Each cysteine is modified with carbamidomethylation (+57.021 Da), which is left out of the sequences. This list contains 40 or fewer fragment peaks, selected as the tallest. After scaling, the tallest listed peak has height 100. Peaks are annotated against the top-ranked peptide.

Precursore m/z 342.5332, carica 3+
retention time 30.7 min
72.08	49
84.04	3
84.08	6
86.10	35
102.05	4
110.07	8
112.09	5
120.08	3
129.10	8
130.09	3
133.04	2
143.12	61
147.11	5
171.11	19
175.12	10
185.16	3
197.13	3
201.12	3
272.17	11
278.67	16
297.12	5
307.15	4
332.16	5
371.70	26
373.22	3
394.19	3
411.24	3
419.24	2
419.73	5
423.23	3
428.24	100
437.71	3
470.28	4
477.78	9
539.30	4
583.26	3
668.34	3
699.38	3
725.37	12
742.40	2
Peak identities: imm V (72.08) | imm E-H2O (84.04) | imm L/I (86.10) | imm E (102.05) | imm R-NH3 (112.09) | a2 (143.12) | b2 (171.11) | y1 (175.12) | y2 (272.17) | y4++ (278.67) | y6++ (371.70) | y3-NH3 (411.24) | y7-H2O++ (419.24) | y7-NH3++ (419.73) | y7++ (428.24) | y8++ (477.78) | y4-NH3 (539.30) | y5-NH3 (668.34) | y6-NH3 (725.37) | y6 (742.40)
Peptide call: AVLGEQRPR
Reliability: 0.99
Mods: none
Formula: C43H76N16O13
Theoretical neutral mass: 1024.5778 Da
Explained intensity: 83%
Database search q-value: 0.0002
Protein match: Ribosome quality control complex subunit TCF25 (Tcf25, Q8R3L2)
Position in protein: 199-207
Order not fixed by the main ion series: G4-E5, Q6-R7

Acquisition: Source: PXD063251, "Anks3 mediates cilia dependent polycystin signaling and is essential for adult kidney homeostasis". Taxonomy: Mus musculus. Sample conditions: strain: Pkd1 flox/flox; Pax8rtTA; TetOCre; material: primary kidney cell culture; extract: anti-Anks3 immunoprecipitate, 75 kDa gel band. Enzymatic digestion was performed using trypsin. Spectra were acquired on Q Exactive Plus.